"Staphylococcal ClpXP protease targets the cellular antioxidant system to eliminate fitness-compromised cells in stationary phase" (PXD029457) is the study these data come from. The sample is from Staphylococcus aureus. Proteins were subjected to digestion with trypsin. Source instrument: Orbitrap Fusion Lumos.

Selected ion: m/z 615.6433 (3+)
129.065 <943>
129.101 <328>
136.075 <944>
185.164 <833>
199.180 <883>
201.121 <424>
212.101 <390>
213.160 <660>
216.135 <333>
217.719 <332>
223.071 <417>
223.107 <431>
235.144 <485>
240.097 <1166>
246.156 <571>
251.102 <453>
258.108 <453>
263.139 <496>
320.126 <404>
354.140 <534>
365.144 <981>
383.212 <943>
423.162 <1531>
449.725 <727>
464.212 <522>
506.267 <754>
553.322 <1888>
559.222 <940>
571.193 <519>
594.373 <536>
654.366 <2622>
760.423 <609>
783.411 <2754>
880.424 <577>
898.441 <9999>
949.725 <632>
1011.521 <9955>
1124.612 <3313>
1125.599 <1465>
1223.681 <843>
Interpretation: EQNSYVIIDETGIHAR
Confidence: 99%
Lower-ranked matches: n/a
PTMs: none
Chemical formula: C79H125N23O28
Precursor error: +0.9 ppm
Share of listed intensity explained: 80%
Bonds covered: 10 of 15
Neutral mass: 1843.908 Da
Interpreted peaks:
y8	898.44
y9	1011.52
y10	1124.61
y7	783.41
y6	654.37
y5	553.32
b2-H2O	240.10
internal-NSY	365.14
immonium Y	136.08
y3	383.21
y11	1223.68
internal-VI-CO	185.16
y9++	506.27
y8++	449.73
internal-VI	213.16
y8-H2O	880.42
y2	246.16
b3-H2O	354.14
internal-NSYV	464.21
internal-YV	263.14
internal-YV-CO	235.14
internal-SY	251.10
b2	258.11
internal-SY-CO	223.11